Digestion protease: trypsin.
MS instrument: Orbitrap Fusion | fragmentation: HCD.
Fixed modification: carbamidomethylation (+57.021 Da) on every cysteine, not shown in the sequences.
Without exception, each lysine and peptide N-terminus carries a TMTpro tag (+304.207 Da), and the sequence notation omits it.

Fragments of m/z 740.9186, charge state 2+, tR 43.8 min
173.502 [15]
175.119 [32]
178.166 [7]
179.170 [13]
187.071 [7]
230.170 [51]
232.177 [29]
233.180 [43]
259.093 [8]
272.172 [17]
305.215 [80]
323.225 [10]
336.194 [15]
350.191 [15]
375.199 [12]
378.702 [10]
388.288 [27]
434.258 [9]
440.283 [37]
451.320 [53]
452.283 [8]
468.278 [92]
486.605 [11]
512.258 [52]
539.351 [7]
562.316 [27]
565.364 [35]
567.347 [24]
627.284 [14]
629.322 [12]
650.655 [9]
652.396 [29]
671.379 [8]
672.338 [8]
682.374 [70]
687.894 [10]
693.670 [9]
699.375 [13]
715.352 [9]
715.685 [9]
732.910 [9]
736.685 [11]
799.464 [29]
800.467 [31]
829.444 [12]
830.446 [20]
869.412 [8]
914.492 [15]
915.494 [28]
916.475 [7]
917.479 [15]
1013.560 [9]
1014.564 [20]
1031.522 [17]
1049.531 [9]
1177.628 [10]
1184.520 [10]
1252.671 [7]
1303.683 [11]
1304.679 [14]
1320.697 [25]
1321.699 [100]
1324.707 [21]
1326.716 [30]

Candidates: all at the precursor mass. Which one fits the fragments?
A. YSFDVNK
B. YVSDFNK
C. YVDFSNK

Option C.

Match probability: 0.99
Fragment matches:
cleaved tag: 305.22
a1: 440.28
y1: 451.32
b1: 468.28
a2: 539.35
y2: 565.36
b2: 567.35
y3: 652.40
b3: 682.37
y4: 799.46
b4: 829.44
y5: 914.49
b5: 916.48
y6: 1013.56